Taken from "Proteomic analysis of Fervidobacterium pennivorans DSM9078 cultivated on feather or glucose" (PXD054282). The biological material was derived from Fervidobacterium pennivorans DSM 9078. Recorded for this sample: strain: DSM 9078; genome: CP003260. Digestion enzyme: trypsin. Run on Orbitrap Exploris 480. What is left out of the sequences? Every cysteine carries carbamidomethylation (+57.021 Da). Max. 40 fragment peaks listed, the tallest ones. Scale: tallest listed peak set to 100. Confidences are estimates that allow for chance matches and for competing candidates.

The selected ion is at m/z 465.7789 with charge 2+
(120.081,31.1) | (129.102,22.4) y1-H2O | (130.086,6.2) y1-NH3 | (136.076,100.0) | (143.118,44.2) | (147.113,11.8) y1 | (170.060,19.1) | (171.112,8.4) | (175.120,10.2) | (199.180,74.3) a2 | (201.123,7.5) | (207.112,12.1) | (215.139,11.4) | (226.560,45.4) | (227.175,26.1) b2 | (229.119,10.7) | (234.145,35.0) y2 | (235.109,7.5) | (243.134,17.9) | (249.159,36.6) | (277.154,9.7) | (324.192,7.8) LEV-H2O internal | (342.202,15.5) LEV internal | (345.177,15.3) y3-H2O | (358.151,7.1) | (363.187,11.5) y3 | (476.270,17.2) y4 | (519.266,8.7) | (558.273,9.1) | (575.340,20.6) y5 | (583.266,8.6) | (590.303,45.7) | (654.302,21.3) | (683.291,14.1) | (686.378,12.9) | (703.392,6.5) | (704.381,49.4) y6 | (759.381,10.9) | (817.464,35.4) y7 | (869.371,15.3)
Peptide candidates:
1. ILEVLESK - 0.99
Modified residues: none | Intensity explained: 40% | Backbone bonds with an ion: 7 of 7 | Protein: tRNA pseudouridine synthase A (truA, H9UAR9) | Location: 218-225 | Measured neutral mass: 929.543 Da | Residues the ladder does not order: none